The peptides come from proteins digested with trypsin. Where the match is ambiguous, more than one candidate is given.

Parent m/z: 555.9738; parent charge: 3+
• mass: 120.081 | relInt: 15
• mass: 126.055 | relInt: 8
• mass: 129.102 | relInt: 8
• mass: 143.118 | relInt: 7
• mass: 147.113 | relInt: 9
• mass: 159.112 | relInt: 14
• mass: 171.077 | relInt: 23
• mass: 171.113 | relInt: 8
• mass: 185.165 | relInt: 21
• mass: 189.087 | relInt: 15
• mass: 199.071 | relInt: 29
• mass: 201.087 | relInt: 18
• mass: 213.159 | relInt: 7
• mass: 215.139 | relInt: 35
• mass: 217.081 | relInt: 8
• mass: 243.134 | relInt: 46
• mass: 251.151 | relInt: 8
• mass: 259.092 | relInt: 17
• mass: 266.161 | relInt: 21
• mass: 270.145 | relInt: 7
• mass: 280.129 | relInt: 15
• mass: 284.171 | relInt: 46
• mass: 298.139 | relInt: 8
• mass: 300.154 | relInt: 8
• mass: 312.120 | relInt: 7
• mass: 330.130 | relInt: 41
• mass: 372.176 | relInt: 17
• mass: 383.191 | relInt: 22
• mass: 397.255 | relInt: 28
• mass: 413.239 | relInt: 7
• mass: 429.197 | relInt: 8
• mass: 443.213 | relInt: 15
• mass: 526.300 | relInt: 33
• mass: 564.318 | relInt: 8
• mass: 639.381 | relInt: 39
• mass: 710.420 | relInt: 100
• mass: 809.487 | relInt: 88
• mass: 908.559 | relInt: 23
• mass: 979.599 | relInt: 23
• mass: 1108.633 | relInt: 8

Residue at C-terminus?
K = lysine.

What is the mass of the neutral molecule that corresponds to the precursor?
Mass (neutral) 1664.900 Da, computed as (m/z − 1.00728) × 3.

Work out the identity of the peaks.
147.11: y1
284.17: y2
397.26: y3
526.30: y4
639.38: y5
710.42: y6
809.49: y7
908.56: y8
979.60: y9
1108.63: y10
217.08: b2
129.10: y1-H2O
266.16: y2-H2O
199.07: b2-H2O
298.14: b3-H2O
189.09: a2
143.12: internal AV-CO
171.11: internal AV
185.17: internal VL-CO
201.09: internal EA
213.16: internal VL
215.14: internal LE-CO
243.13: internal LE
251.15: internal LH
259.09: internal EE
300.15: internal EAV
312.12: internal EEA-H2O
330.13: internal EEA
372.18: internal LEE
413.24: internal VALE
429.20: internal EEAV
443.21: internal LEEA

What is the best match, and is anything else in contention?
ESVLEEAVVALELHK [0.99]

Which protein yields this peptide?
Probable cytosol aminopeptidase (pepA, A0AAE7DUG2, Helicobacter pylori), residues 132 to 146.

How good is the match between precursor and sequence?
The theoretical value, m/z 555.9734, yields a relative error of +0.6 ppm.

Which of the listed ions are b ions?
b2.